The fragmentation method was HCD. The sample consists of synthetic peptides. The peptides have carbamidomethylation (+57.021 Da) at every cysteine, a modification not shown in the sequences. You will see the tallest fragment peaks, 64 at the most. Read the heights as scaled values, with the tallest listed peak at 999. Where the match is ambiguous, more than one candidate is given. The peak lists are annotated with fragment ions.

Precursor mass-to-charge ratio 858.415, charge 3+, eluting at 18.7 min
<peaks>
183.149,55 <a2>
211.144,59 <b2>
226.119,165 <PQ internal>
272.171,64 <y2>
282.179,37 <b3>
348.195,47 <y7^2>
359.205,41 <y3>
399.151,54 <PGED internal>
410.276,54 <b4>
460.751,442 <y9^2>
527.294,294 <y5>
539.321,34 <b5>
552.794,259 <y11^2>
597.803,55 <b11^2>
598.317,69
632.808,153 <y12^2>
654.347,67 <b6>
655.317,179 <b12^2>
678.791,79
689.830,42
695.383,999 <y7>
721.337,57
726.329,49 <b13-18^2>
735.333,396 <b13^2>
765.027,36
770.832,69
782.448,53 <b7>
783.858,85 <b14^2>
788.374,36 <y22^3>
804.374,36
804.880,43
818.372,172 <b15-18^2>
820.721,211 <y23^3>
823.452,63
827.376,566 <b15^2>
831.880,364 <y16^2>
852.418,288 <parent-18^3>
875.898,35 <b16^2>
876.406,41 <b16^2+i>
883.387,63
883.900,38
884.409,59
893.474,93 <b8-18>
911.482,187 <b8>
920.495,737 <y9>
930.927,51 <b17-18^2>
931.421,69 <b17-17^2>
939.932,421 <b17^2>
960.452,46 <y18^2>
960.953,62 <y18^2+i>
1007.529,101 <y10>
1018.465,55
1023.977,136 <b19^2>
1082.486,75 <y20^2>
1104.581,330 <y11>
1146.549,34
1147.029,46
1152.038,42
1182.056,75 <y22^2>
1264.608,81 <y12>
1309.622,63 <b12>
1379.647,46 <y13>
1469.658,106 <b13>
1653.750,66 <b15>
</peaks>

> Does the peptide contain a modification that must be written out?
No, there is none to report.

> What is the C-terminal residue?
R = arginine.

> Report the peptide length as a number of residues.
24 residues long.

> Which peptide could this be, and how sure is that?
LPAKEDKEPGEDCPSPQPAPASPR - 0.99